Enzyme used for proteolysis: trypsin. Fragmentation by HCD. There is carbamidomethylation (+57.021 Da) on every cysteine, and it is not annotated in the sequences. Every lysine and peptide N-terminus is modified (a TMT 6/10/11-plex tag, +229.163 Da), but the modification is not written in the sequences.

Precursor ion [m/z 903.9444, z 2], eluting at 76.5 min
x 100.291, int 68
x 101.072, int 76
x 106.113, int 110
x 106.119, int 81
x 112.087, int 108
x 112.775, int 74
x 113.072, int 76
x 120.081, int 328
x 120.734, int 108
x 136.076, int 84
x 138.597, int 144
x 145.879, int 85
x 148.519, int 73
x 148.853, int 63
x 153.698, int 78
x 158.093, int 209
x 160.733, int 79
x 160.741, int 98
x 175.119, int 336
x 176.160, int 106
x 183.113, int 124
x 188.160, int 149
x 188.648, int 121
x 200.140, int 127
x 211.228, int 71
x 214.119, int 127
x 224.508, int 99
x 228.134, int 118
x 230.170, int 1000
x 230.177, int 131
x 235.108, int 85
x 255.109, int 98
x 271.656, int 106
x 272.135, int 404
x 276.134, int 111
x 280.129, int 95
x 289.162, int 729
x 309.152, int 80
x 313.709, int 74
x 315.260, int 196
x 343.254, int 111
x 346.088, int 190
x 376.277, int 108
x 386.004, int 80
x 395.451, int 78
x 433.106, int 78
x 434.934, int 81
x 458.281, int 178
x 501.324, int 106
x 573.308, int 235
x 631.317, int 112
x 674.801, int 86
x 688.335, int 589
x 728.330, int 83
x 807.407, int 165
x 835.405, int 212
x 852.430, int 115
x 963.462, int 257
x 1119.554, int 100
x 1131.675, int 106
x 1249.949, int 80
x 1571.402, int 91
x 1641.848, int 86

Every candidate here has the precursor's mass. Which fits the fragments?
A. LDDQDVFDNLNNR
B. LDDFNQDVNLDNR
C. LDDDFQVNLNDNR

C, that is, LDDDFQVNLNDNR.

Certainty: firm, 99%
Peaks accounted for: [(101.072, "immonium Q"), (112.087, "immonium R-NH3"), (120.081, "immonium F"), (158.093, "y1-NH3"), (175.119, "y1"), (200.140, "QV-CO internal"), (214.119, "VN internal"), (228.134, "QV internal"), (230.170, "whole tag"), (272.135, "y2-NH3"), (276.134, "FQ internal"), (289.162, "y2"), (315.260, "a1"), (343.254, "b1"), (346.088, "DDD internal"), (458.281, "b2"), (573.308, "b3"), (631.317, "y5"), (688.335, "b4"), (728.330, "y6-NH3"), (807.407, "a5"), (835.405, "b5"), (963.462, "b6"), (1119.554, "y9")]